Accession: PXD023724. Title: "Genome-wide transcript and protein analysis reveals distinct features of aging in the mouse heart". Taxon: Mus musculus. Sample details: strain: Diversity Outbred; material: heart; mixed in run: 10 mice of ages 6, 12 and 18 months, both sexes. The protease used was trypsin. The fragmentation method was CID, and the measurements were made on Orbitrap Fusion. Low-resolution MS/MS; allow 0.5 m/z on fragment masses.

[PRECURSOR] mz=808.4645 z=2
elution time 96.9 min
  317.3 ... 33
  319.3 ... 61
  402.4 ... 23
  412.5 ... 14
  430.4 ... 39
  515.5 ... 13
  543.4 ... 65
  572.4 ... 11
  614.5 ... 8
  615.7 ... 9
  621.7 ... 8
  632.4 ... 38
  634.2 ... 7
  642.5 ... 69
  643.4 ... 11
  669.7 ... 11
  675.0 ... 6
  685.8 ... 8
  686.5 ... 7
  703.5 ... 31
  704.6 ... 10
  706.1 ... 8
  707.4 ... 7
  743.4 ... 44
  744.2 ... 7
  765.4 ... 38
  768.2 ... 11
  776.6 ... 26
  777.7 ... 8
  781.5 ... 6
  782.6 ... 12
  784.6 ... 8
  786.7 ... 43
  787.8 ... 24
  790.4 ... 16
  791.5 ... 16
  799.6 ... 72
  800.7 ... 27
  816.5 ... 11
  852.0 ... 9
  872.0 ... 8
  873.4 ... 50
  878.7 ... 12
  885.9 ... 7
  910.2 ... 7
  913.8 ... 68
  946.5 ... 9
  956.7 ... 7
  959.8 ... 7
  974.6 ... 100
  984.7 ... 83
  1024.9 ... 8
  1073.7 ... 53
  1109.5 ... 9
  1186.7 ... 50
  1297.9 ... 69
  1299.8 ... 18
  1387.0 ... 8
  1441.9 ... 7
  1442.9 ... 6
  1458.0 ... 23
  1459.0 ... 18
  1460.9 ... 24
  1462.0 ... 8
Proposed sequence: [TMT6plex]-SLLVTGLAPTDSGR
Probability correct: 99%
Mods: a TMT 6/10/11-plex tag on the N-terminus; Mass error: +0.0 ppm; Intensity explained: 66%; Protein: Obscurin (Obscn, A2AAJ9); Neutral mass: 1614.914 Da
Fragment matches: 974.6 y10; 984.7 b8; 799.6 precursor-18^2; 642.5 b4; 1297.9 b11; 913.8 b7; 543.4 b3; 319.3 y3; 1073.7 y11; 1186.7 y12; 873.4 y9; 430.4 b2; 632.4 y6; 317.3 b1; 703.5 y7; 402.4 a2; 1299.8 y13; 412.5 b2-18; 515.5 a3; 782.6 b6-18; 816.5 y8; 643.4 b4 iso1; 704.6 y7 iso1; 614.5 a4; 1441.9 b13; 686.5 y7-17; 1442.9 b13 iso1